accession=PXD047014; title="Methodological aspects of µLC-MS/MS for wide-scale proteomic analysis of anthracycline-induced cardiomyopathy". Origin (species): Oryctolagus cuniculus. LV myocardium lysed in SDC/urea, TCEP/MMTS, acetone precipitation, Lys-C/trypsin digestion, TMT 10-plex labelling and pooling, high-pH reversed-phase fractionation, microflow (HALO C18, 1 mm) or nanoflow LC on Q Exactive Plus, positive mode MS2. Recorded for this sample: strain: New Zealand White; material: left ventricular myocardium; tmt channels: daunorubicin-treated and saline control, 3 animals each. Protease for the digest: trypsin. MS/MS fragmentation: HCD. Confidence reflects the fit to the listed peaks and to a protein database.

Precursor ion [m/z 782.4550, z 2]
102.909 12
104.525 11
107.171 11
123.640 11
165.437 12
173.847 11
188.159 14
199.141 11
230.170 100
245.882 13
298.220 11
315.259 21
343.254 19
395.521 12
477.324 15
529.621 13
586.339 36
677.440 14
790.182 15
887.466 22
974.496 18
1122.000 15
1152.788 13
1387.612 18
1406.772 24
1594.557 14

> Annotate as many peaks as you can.
477.324 -> y2 | 677.440 -> y4 | 343.254 -> b1 | 586.339 -> b3 | 887.466 -> b6 | 974.496 -> b7 | 315.259 -> a1 | 230.170 -> cleaved tag

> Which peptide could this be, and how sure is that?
{"(tmt)-IQDTEASLTK(tmt)": 0.99}

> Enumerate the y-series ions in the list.
y2 and y4.

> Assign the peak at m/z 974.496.
m/z 974.496, ion b7, the first 7 residues (IQDTEAS), charge 1+.